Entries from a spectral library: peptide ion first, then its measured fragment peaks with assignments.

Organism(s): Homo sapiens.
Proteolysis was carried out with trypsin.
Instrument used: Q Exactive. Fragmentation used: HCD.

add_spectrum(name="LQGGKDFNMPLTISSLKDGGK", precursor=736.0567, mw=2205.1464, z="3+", peak_mz=[791.424, 1005.556, 1215.692, 991.464, 904.509, 129.102, 242.150, 704.392, 860.425, 983.007, 608.350, 131.118, 750.321, 1118.640, 261.156, 504.277, 294.181, 183.149, 104.053, 726.914, 211.144, 376.182, 312.191, 225.123, 1176.689, 458.236, 175.119, 599.349, 503.281, 187.144, 617.361, 1197.676, 120.081, 773.414, 987.545, 544.763, 531.276, 733.297, 674.319, 642.823, 422.203, 110.072, 973.997, 479.243, 496.234, 964.600, 957.478, 651.829, 482.239, 960.462, 974.443, 396.216, 506.764, 963.605, 1313.749, 215.139, 487.725, 430.717, 745.406, 1038.528, 602.255, 955.548, 147.112, 1043.499], rel=[100, 77, 67, 61, 49, 36, 33, 33, 32, 26, 26, 25, 24, 24, 22, 21, 21, 21, 17, 15, 14, 14, 14, 14, 13, 13, 13, 12, 12, 11, 11, 11, 11, 9, 9, 9, 9, 9, 9, 8, 8, 8, 8, 8, 7, 7, 7, 7, 7, 7, 7, 7, 7, 7, 7, 7, 6, 6, 6, 6, 6, 6, 6, 6], assignment=["y8", "y10", "y12", "b9", "y9", "y1-H2O", "b2", "y7", "b8", "y19^2+", "y12^2+", "", "", "y11", "y3", "y5", "internal-PLT-H2O", "internal-PL-CO", "imm M", "", "internal-PL", "y4", "internal-PLT", "b2-NH3", "", "", "", "y6-H2O", "y10^2+", "internal-LT-CO", "y6", "y12-H2O", "imm F", "y8-H2O", "y10-H2O", "b10^2+", "", "", "", "b12-H2O^2+", "b8-NH3^2+", "", "y19-H2O^2+", "", "b9^2+", "", "", "b12^2+", "", "", "b9-NH3", "y8^2+", "", "", "", "internal-LT", "b9-NH3^2+", "b8^2+", "", "y20-NH3^2+", "", "", "y1", ""])
Probability: 99%

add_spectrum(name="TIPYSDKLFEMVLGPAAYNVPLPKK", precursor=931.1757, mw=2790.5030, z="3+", peak_mz=[187.144, 1254.720, 582.397, 1197.701, 372.260, 1368.807, 1211.582, 958.572, 1289.693, 599.353, 1210.579, 226.155, 1029.608, 1367.805, 1111.510, 215.139, 120.081, 628.365, 556.260, 1323.664, 795.507, 129.102, 1381.690, 1380.690, 980.470, 233.128, 627.863, 591.275, 591.796, 704.360, 1100.644, 1325.657, 463.181, 681.465, 261.123, 104.053, 169.097, 1194.600, 101.071, 1196.587, 851.431, 616.309, 136.076, 606.294, 240.134, 656.302, 605.794, 686.349, 226.119, 155.081, 141.102, 684.906, 1467.880, 147.113, 518.260, 297.156, 542.261, 127.087, 673.329, 963.511, 1295.662, 1425.707, 1875.017, 110.072], rel=[100, 56, 53, 42, 39, 26, 25, 24, 23, 22, 22, 21, 21, 20, 20, 19, 16, 15, 14, 14, 14, 14, 14, 13, 12, 12, 11, 11, 10, 10, 10, 9, 8, 8, 8, 8, 8, 8, 7, 7, 7, 7, 7, 7, 7, 6, 6, 6, 6, 6, 6, 6, 5, 5, 5, 5, 5, 5, 5, 4, 4, 4, 4, 4], assignment=["a2", "y12", "y5", "y11", "y3", "y13 iso1", "", "y8", "", "y11^2+", "", "internal-PK", "y9", "y13", "", "b2", "imm F", "y12^2+ iso1", "", "", "y7", "y1-H2O", "", "", "", "internal-PY-CO", "y12^2+", "internal-PYSDK", "", "internal-PYSDKL", "y10", "", "internal-PYSD", "y6", "internal-PY", "imm M", "internal-PA", "b10", "", "", "", "internal-PAAYNV", "imm Y", "", "internal-PAA", "", "", "", "internal-GPA", "internal-GP", "internal-PA-CO", "", "", "y1", "", "internal-GPAA", "", "internal-GP-CO", "", "", "", "", "", ""])
Probability: 99%